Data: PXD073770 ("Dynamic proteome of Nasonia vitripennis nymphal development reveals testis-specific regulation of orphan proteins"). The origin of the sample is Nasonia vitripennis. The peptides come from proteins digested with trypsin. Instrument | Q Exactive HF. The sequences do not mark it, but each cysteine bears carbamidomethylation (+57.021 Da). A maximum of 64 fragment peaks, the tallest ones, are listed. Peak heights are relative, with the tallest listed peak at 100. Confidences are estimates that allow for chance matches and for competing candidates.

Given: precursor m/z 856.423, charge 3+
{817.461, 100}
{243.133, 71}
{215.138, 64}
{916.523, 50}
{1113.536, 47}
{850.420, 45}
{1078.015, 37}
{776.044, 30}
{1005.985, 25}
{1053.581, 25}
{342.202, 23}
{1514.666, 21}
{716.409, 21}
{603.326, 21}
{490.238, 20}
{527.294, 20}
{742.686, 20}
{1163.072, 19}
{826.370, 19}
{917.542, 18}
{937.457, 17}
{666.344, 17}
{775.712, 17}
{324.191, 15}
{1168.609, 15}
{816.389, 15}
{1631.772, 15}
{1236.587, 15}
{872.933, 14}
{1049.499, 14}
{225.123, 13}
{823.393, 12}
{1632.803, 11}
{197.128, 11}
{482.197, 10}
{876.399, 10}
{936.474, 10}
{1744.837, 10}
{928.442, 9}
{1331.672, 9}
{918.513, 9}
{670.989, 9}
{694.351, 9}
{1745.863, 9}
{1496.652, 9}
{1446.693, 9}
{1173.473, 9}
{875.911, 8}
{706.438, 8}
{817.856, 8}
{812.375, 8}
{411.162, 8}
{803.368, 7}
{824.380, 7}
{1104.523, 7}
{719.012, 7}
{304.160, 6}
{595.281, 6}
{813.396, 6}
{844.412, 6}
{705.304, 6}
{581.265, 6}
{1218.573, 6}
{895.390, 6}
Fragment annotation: 304.160 (y2 +ER); 490.238 (y3 +W); 603.326 (y4 +L); 716.409 (y5 +L); 817.461 (y6 +T); 916.523 (y7 +V); 1053.581 (y8 +H); 527.294 (y8²⁺); 1168.609 (y9 +D); 1331.672 (y10 +Y); 666.344 (y10²⁺); 1446.693 (y11 +D); 1631.772 (y13 +GQ); 816.389 (y13²⁺); 1744.837 (y14 +L); 872.933 (y14²⁺); 937.457 (y15²⁺ +E); 1005.985 (y16²⁺ +H); 1049.499 (y17²⁺ +S); 1078.015 (y18²⁺ +G); 1113.536 (y19²⁺ +A); 742.686 (y19³⁺); 1163.072 (y20²⁺ +V); 775.712 (y20³⁺); 243.133 (b2 +EL); 342.202 (b3 +V); 694.351 (b7); 823.393 (b8 +E); 936.474 (b9 +L); 1236.587 (b12 +GQD); 1514.666 (b14 +YD); 826.370 (b15²⁺ +H); 875.911 (b16²⁺ +V); 928.442 (y15-H2O²⁺); 225.123 (b2-H2O); 324.191 (b3-H2O); 1104.523 (b11-NH3); 1218.573 (b12-H2O); 1496.652 (b14-H2O); 817.856 (b15-NH3²⁺); 215.138 (a2); 850.420 (p-H2O³⁺); 411.162 (internal GSHE); 776.044 (y20³⁺ isotope)
Peptide matches:
  ELVAGSHELGQDYDHVTLLWER | 0.99
Modified residues: none; Calculated mass: 2566.2452 Da; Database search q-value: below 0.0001; Neutral mass: 2566.247 Da; Stretches of unproven order: E1-L2, G10-Q11, E21-R22